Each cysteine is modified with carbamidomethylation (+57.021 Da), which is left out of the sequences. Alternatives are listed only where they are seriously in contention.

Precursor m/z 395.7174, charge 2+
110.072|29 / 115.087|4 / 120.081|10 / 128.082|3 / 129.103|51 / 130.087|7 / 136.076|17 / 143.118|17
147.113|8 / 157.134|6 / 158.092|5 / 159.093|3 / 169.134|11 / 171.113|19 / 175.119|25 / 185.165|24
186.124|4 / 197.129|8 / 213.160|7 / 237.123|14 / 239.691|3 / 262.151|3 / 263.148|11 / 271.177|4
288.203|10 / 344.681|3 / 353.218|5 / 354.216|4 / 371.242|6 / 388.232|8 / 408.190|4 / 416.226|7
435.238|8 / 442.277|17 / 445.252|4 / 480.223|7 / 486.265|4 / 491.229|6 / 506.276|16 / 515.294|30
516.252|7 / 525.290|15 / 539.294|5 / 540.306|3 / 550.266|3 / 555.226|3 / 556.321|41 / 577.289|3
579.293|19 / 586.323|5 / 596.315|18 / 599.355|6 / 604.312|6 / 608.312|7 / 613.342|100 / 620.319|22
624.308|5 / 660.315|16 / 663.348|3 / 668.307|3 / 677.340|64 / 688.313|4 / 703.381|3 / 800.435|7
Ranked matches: {"LGNAM(+15.99)LR": 0.99}
Theoretical neutral mass: 789.4167 Da
Precursor mass error: +4.5 ppm
Share of listed intensity explained: 46%
Bond coverage: 6 of 6
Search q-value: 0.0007
Taxon: Homo sapiens
Observed mass: 789.420 Da
Labelled peaks: [(613.342, "y6-CH4SO"), (677.340, "y6"), (556.321, "y5-CH4SO"), (175.119, "y1"), (620.319, "y5"), (171.113, "b2"), (442.277, "y4-CH4SO"), (143.118, "a2"), (660.315, "y6-NH3"), (506.276, "y4"), (288.203, "y2"), (435.238, "y3"), (371.242, "y3-CH4SO"), (158.092, "y1-NH3"), (271.177, "y2-NH3")]

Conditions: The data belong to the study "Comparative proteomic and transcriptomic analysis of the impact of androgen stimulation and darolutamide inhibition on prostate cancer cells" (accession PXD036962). Sampled organism(s): Homo sapiens. Conditions of this sample: strain: VCaP; material: prostate cancer cell line. Digestion: trypsin. Mass spectrometer: Q Exactive Plus. Fragmentation method: HCD.